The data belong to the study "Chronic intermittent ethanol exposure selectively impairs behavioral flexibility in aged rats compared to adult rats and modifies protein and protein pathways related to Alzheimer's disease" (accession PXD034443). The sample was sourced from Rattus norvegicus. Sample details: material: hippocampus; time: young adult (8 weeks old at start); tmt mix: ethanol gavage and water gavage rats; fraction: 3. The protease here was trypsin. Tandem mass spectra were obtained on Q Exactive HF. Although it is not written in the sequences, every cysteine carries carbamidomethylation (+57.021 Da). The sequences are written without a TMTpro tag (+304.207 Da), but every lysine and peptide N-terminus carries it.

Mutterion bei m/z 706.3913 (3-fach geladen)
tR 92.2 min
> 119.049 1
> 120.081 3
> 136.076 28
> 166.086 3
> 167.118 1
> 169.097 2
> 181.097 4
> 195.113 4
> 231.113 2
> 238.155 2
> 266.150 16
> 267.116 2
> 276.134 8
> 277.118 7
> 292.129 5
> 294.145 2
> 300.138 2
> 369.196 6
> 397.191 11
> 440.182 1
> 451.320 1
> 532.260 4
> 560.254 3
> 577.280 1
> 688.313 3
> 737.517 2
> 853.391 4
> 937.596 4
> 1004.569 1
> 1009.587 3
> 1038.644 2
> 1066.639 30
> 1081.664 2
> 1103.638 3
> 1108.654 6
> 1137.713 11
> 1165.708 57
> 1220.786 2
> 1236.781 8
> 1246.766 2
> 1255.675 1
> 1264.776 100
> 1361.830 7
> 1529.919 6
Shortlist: {"KAEEVVPPAMYQF": 0.99}
Monoisotopic mass: 2116.1524 Da
Error: -0.2 ppm
Backbone bonds with an ion: 9 of 12
From protein: MICOS complex subunit MIC13 (Micos13, M0R719)
Residues: 43-55
Taxon: Rattus norvegicus
Precursor neutral mass: 2116.152 Da
Specificity: one end was not made by the enzyme
Matched peaks:
* 120.08 = imm(F)
* 136.08 = imm(Y)
* 166.09 = y1
* 167.12 = int PP-CO
* 169.10 = int PA
* 195.11 = int PP
* 266.15 = int PPA
* 276.13 = y2-H2O
* 277.12 = y2-NH3
* 292.13 = int YQ
* 294.15 = y2
* 300.14 = int PAM
* 397.19 = int PPAM
* 440.18 = y3-NH3
* 560.25 = int PPAMY
* 688.31 = int PPAMYQ
* 737.52 = b1
* 853.39 = y7
* 937.60 = b3
* 1038.64 = a4
* 1066.64 = b4
* 1137.71 = a5
* 1165.71 = b5
* 1236.78 = a6
* 1246.77 = b6-H2O
* 1264.78 = b6
* 1361.83 = b7
* 1529.92 = b9